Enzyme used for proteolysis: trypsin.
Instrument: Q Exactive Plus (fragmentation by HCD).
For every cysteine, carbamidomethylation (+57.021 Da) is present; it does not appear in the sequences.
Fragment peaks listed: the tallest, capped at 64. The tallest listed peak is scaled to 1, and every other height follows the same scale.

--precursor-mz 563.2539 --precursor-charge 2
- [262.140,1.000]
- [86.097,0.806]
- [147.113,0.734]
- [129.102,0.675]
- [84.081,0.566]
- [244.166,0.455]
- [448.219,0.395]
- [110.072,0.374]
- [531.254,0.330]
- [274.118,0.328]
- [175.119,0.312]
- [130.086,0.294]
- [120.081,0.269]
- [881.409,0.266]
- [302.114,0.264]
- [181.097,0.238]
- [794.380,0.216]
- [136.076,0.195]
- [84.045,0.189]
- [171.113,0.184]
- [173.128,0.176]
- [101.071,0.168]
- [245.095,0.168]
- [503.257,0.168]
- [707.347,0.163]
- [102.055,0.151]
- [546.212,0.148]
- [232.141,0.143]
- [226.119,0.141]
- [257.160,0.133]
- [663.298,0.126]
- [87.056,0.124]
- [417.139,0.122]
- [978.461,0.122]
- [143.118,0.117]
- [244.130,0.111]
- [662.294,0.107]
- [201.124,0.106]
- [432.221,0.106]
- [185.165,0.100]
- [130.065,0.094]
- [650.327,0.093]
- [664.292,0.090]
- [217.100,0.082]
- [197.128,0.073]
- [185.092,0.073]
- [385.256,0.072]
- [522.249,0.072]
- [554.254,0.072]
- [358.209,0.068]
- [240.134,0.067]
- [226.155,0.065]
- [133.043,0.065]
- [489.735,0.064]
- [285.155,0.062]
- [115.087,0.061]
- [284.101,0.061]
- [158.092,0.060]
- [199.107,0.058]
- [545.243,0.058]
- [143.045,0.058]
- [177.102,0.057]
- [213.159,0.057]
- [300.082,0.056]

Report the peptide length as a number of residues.
Residues: 11.

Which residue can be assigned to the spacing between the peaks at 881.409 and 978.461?
The gap comes to 97.052. The residue that fits is proline (P), residue mass 97.053.

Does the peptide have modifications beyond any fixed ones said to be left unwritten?
Yes. Modification(s): oxidation on M1.

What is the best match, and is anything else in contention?
M(+15.99)PSSGFAAEGR
Certainty: confident

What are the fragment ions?
84.045 imm E-18; 102.055 imm E; 120.081 imm F; 158.092 y1-17; 175.119 y1; 181.097 b2-64; 217.100 a2; 232.141 y2; 245.095 b2; 432.221 y4; 489.735 y10(2+); 503.257 y5; 531.254 precursor-64(2+); 554.254 precursor-18(2+); 650.327 y6; 707.347 y7; 794.380 y8; 881.409 y9; 978.461 y10